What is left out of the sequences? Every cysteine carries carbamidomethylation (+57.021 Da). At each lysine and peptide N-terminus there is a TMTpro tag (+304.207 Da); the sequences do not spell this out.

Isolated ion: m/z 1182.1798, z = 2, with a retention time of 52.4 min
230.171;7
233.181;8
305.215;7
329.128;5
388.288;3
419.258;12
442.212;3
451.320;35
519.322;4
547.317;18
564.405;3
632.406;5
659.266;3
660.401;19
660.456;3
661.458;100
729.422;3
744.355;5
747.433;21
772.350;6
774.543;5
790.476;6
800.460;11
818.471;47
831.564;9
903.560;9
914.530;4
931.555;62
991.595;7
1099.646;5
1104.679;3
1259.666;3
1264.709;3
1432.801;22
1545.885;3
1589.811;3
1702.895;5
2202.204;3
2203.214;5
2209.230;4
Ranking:
#1 NQLSALPACLCGLPLK	99%
Elemental formula: C92[13C]14H181N23[15N]4O28S2
Monoisotopic mass: 2362.3362 Da
Precursor mass error: +3.7 ppm
Matched intensity: 91%
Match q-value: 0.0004
Precursor neutral mass: 2362.345 Da
Residues the ladder does not order: P7-A8
Fragment assignments: 305.215 tag ion, 329.128 internal PAC, 419.258 b1+, 442.212 internal LPAC, 451.320 y1+, 519.322 a2+, 547.317 b2+, 564.405 y2+, 632.406 a3+, 659.266 internal PACLCG, 660.401 b3+, 661.458 y3+, 729.422 b4-H2O+, 747.433 b4+, 774.543 y4+, 790.476 a5+, 800.460 b5-H2O+, 818.471 b5+, 831.564 y5+, 903.560 a6+, 914.530 b6-NH3+, 931.555 b6+, 991.595 y6+, 1099.646 b8+, 1104.679 y7+, 1259.666 b9+, 1264.709 y8+, 1432.801 y10+, 1545.885 y11+, 1589.811 b12+, 1702.895 b13+

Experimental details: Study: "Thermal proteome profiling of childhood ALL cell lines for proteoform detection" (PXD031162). The sample derives from Homo sapiens. Sample details: material: cells; health: childhood B cell precursor acute lymphoblastic leukemia; extract: soluble protein after heat treatment; fraction: 56. Peptides were produced with trypsin as the protease. Instrument used: Q Exactive HF. Fragmentation used: HCD.